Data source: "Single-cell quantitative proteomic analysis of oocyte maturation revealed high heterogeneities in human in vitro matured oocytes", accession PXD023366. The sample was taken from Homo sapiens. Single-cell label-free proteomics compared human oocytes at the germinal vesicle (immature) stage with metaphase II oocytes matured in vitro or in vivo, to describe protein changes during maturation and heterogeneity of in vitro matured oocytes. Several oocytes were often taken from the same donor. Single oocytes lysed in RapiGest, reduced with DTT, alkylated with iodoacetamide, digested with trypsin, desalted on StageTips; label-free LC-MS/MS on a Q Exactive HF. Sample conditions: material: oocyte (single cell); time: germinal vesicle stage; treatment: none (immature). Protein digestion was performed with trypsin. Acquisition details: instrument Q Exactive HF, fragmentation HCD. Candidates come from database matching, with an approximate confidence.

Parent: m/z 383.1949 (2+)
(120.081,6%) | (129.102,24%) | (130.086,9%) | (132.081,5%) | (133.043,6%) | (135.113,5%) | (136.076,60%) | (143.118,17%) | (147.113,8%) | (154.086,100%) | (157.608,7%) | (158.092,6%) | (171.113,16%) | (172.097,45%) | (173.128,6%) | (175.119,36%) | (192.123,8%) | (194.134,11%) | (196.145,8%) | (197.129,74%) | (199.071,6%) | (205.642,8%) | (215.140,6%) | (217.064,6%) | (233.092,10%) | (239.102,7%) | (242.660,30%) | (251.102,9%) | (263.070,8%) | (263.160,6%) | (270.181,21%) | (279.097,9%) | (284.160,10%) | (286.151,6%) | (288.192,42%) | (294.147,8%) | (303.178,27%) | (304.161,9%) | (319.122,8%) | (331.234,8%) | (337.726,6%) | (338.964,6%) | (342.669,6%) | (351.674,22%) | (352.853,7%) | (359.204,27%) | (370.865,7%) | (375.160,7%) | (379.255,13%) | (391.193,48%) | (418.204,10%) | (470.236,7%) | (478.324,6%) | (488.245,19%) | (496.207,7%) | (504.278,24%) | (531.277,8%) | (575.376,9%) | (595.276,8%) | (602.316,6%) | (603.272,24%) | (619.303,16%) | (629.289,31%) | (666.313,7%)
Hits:
1) VAVSDM[Oxidation]K - probable, 90%
Mods: oxidation on M6; Error: +1.8 ppm; Share of listed intensity explained: 14%; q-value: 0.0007; Taxon: Homo sapiens; Order not shown by the fragments: S4-D5
Fragment assignments:
m/z 129.102: y1-H2O
m/z 130.086: y1-NH3
m/z 143.118: a2
m/z 147.113: y1
m/z 171.113: b2
m/z 270.181: b3
m/z 294.147: y2
m/z 496.207: y4
m/z 531.277: y5-CH4SO
m/z 595.276: y5
m/z 602.316: y6-CH4SO
m/z 666.313: y6